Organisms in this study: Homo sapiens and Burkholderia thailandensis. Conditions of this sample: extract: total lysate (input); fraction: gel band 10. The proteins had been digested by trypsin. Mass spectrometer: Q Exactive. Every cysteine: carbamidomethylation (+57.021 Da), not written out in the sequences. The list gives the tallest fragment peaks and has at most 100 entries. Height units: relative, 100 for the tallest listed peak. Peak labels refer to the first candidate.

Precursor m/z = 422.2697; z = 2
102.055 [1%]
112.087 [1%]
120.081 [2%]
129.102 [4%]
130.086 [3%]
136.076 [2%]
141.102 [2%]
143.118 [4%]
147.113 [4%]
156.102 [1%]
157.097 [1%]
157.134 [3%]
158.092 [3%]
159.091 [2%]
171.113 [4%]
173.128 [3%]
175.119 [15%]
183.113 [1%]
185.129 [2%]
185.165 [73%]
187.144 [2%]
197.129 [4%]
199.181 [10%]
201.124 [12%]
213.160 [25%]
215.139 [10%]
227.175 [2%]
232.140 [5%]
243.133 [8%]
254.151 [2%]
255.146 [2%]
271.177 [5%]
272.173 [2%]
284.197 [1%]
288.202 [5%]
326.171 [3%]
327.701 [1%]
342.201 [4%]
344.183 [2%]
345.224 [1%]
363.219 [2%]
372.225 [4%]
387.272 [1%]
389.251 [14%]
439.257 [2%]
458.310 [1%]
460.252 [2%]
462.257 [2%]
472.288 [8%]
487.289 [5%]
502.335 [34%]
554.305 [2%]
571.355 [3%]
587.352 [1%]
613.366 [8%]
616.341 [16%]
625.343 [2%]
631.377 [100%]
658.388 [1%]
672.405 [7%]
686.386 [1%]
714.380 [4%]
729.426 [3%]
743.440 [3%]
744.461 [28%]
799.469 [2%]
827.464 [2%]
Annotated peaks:
  175.119 y1
  288.202 y2
  389.251 y3
  502.335 y4
  631.377 y5
  744.461 y6
  213.160 b2
  342.201 b3
  158.092 y1-NH3
  271.177 y2-NH3
  372.225 y3-NH3
  613.366 y5-H2O
  185.165 a2
  187.144 internal IT-CO
  197.129 internal IT-H2O
  215.139 internal IT
  243.133 internal LE
  326.171 internal EIT-H2O
  344.183 internal EIT
  102.055 immonium E
  112.087 immonium R-NH3
Best match: VLEITLR, secure, 99%
Elemental formula: C38H70N10O11
Intensity explained: 71%
Order not shown by the fragments: none